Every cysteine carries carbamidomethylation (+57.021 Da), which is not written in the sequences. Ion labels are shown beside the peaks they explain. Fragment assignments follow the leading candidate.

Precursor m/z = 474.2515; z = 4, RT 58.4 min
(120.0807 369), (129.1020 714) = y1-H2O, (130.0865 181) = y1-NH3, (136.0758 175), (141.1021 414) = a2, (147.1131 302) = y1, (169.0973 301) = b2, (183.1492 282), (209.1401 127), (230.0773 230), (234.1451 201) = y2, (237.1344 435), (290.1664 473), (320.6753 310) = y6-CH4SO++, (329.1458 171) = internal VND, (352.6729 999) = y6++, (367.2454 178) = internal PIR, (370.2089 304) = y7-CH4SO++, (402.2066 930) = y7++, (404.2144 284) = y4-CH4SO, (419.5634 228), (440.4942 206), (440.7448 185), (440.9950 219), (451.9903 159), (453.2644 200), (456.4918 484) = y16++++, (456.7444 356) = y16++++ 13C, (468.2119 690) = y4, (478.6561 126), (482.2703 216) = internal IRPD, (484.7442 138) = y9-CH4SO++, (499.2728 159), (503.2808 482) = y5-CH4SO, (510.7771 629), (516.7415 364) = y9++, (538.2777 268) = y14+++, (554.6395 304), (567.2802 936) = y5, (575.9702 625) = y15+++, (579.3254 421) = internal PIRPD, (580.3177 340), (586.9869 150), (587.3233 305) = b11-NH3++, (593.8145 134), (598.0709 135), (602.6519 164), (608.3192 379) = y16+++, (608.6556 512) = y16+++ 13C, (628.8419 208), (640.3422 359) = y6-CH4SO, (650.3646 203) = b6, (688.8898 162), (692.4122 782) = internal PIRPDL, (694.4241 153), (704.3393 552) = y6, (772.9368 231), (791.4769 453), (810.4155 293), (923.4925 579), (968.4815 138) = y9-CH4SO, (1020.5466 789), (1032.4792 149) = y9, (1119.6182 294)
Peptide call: APIRPDLVNDVHVSM[Oxidation]SK
Confidence: 0.99
Modified residues: oxidation on M15 | Calculated mass: 1892.9778 Da | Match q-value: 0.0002 | Protein: 60S ribosomal protein L4 (LOC113508986, A0A7E5X5U8)

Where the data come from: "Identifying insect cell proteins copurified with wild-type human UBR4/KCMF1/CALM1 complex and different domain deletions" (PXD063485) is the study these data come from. Organism(s): Trichoplusia ni. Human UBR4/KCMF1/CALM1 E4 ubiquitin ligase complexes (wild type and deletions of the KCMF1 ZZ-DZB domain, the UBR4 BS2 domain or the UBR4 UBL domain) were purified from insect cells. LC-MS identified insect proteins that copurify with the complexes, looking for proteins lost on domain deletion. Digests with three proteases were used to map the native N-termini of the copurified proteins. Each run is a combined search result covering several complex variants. Conditions of this sample: strain: High Five cells; material: purified recombinant human UBR4/KCMF1/CALM1 complex with copurified insect proteins; extract: HisTrap affinity and size-exclusion purification. Peptides were produced with trypsin as the protease. The mass spectrometer used was Orbitrap Exploris 480, with HCD as the fragmentation method.